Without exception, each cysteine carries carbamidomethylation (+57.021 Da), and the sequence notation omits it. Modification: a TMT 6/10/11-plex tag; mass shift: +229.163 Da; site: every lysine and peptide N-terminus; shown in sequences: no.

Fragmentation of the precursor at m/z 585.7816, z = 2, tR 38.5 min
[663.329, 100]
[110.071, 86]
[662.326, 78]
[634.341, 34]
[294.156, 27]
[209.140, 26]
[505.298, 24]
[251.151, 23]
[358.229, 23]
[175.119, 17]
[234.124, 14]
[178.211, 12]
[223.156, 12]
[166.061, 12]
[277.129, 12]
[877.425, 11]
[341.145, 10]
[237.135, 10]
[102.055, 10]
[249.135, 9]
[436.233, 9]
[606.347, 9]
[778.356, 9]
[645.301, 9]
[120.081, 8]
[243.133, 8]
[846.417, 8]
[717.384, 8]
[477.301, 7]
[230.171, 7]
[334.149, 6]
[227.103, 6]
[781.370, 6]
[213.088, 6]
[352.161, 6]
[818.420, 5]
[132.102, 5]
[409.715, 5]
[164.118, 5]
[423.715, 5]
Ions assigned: 102.055 imm(E), 120.081 imm(F), 132.102 y1, 230.171 whole tag, 243.133 y2-18, 358.229 b1, 477.301 a2, 505.298 b2, 606.347 a3, 634.341 b3, 781.370 b4, 846.417 b5-64
Possible sequences:
1) QFEM(ox)EEL - very strong, 98%
Formula: C48[13C]4H80N9[15N]O18S
Precursor mass error: +0.8 ppm
Intensity explained: 22%
Protein match: Calsequestrin-1 (Casq1, O09165)
Location: 84-90
Protein's organism: Mus musculus
Neutral mass: 1169.549 Da

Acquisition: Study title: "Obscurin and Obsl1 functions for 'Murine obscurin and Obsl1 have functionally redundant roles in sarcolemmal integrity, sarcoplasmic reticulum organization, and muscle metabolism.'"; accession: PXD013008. The sample material stems from Mus musculus. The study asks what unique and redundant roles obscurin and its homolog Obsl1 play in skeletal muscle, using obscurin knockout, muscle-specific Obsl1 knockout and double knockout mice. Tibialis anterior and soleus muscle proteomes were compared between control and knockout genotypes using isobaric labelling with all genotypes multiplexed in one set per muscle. Experimental condition: run type: fraction series; material: tibialis anterior muscle. Digestion protease: trypsin. These are HCD spectra acquired on LTQ Orbitrap Elite.